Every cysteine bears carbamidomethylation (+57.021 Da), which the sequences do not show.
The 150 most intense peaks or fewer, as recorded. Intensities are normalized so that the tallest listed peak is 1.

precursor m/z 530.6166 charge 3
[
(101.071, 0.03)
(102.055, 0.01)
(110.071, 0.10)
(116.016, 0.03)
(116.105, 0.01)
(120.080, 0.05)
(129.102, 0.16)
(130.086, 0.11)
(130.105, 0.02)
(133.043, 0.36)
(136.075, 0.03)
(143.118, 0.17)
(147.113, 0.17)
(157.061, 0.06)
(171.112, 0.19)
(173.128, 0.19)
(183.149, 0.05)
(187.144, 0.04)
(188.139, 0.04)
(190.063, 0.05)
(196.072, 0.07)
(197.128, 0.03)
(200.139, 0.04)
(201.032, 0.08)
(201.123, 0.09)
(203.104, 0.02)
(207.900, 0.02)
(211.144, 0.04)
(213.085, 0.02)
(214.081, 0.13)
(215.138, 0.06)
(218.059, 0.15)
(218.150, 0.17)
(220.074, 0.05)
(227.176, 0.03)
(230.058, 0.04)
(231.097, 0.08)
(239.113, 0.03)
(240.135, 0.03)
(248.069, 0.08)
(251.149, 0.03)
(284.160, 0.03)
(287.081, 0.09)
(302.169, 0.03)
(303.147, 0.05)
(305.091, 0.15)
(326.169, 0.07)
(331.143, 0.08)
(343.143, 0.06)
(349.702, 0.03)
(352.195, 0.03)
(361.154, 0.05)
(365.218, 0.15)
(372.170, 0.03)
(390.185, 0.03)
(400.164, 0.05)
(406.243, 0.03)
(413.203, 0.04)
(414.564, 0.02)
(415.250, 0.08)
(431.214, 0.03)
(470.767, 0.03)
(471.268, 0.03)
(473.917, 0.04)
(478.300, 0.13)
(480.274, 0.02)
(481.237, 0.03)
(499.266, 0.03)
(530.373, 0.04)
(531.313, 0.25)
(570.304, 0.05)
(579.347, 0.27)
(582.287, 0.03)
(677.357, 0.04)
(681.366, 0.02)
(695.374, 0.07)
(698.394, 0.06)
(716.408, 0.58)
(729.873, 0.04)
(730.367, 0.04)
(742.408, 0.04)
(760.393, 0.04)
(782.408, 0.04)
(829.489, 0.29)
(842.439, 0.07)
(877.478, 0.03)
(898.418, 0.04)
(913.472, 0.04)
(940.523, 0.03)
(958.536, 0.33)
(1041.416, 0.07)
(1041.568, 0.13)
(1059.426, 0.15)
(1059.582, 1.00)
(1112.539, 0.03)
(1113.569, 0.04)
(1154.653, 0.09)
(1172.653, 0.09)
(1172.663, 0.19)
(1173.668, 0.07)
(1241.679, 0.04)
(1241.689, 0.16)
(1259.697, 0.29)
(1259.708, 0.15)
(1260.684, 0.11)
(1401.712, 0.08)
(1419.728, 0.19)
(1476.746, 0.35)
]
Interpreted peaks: 147.113 is y1 +K, 218.150 is y2 +A, 365.218 is y3 +F, 478.300 is y4 +L, 579.347 is y5 +T, 716.408 is y6 +H, 829.489 is y7 +I, 415.250 is y7++, 958.536 is y8 +E, 1059.582 is y9 +T, 1172.663 is y10 +L, 1259.697 is y11 +S, 1419.728 is y12 +C, 473.917 is y12+++, 1476.746 is y13 +G, 171.112 is b2 +LG, 331.143 is b3 +C, 1112.539 is b10, 129.102 is y1-H2O, 130.086 is y1-NH3, 200.139 is y2-H2O, 201.123 is y2-NH3, 698.394 is y6-H2O, 349.702 is y6-H2O++, 406.243 is y7-H2O++, 940.523 is y8-H2O, 470.767 is y8-H2O++, 1041.568 is y9-H2O, 1154.653 is y10-H2O, 1241.689 is y11-H2O, 1401.712 is y12-H2O, 729.873 is y13-H2O++, 400.164 is b4-H2O, 143.118 is a2, 303.147 is a3, 187.144 is internal LT-CO, 190.063 is internal GC-CO, 197.128 is internal LT-H2O, 203.104 is internal TE-CO, 213.085 is internal TE-H2O, 215.138 is internal LT, 218.059 is internal GC, 220.074 is internal CS-CO, 230.058 is internal CS-H2O, 231.097 is internal TE, 239.113 is internal HT, 248.069 is internal CS, 251.149 is internal IH, 284.160 is internal SLT-H2O, 287.081 is internal GCS-H2O, 302.169 is internal SLT, 305.091 is internal GCS, 343.143 is internal CSL-H2O, 352.195 is internal IHT, 361.154 is internal CSL, 431.214 is internal SLTE, 481.237 is internal TEIH, 499.266 is internal HTLF, 102.055 is Imm-E, 110.071 is Imm-H, 120.080 is Imm-F, 133.043 is Imm-C(cam), 130.105 is y1-H2O isotope, 1173.668 is y10 isotope
Plausible peptides:
  LGCSLTEIHTLFAK | very high, 99%
Explained intensity: 75%
Cleavages seen: 13 of 13
Order not shown by the fragments: none

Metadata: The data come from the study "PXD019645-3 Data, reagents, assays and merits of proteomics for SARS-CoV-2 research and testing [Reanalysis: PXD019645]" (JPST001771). Sample details: material: cells. Enzyme used for proteolysis: trypsin. Data acquired on Orbitrap Fusion Lumos.